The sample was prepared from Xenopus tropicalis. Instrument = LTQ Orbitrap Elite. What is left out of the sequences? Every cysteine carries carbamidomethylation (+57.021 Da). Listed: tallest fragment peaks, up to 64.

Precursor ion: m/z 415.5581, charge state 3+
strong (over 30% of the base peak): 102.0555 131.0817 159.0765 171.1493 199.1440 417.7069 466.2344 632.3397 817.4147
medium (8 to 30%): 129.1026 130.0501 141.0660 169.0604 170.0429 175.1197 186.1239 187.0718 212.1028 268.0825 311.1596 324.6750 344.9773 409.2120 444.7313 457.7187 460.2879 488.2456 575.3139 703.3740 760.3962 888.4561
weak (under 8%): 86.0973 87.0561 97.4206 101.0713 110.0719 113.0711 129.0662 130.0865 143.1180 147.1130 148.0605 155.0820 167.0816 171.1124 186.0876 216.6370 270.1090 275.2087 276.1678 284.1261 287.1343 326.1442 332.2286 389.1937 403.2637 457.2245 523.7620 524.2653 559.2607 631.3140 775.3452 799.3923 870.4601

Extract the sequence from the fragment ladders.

Taking the precursor at m/z 415.5581 with its charge of 3+, we get a neutral mass of 1243.652 Da.

The y series is read from the C-terminus and starts from water plus a proton (19.018):
y1 147.1130: +128.0952 = K
y2 275.2087: +128.0957 = K
y3 332.2286: +57.0199 = G
y4 403.2637: +71.0351 = A
y5 460.2879: +57.0242 = G
y6 575.3139: +115.0260 = a gap consistent with D
y7 632.3397: +57.0258 = G
y8 703.3740: +71.0343 = A
y9 760.3962: +57.0222 = G
y10 817.4147: +57.0185 = G
y11 888.4561: +71.0414 = A
End of the y ladder to MH+: 356.20 = a stretch that the mass alone does not identify

What the steps support is (356.20 Da)AGGAG(115.0260 Da)GAGKK; they leave the rest open.

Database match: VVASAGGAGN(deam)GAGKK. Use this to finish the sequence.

VVAS accounts for the 356.20 gap (calc. 356.206).
N(deam) accounts for the 115.0260 gap (calc. 115.027).
Calculated mass 1243.652 Da; observed 1243.652 Da.

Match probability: 99%
Peak annotations: a2 at 171.1493 | y10 at 817.4147 | y7 at 632.3397 | b2 at 199.1440 | y5 at 460.2879 | y11++ at 444.7313 | y11 at 888.4561 | y9 at 760.3962 | y10++ at 409.2120 | y1-H2O at 129.1026 | y12++ at 488.2456 | y8 at 703.3740 | y6 at 575.3139 | y3 at 332.2286 | y1 at 147.1130 | int. AGG at 186.0876 | y1-NH3 at 130.0865 | y13++ at 523.7620 | y2 at 275.2087 | y4 at 403.2637 | int. ASAG at 287.1343